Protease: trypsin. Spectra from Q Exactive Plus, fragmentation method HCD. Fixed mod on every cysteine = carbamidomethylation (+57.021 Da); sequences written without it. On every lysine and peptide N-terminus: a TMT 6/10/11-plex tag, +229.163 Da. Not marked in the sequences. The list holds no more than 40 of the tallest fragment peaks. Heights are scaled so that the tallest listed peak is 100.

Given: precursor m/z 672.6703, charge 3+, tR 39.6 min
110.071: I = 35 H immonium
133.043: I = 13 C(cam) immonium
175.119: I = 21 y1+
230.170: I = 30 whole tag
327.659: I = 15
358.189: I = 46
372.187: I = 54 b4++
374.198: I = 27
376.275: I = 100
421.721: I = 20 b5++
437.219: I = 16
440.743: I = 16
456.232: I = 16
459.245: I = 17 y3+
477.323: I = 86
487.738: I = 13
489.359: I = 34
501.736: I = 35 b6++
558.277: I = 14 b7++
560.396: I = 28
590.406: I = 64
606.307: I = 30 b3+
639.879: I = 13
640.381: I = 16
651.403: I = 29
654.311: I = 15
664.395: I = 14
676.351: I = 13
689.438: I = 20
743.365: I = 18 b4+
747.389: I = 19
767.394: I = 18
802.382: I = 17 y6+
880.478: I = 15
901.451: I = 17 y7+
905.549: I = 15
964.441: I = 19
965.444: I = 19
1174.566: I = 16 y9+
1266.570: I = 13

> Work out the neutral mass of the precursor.
Evaluating 3 × (m/z − 1.00728) gives 2014.989 Da.

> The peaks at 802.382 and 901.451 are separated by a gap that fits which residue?
It works out to 99.069, which fits valine (V) (residue mass 99.068).

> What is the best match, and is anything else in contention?
- FNDHVCLVLDDFHR (confident, 99%)
Probable second peptide in the scan: YNM[Oxidation]LIGESTAEAIK [z=3] - 376.275 is y1+, 489.359 is y2+, 560.396 is y3+, 654.311 is b3+, 689.438 is y4+, 767.394 is b4+, 880.478 is b5+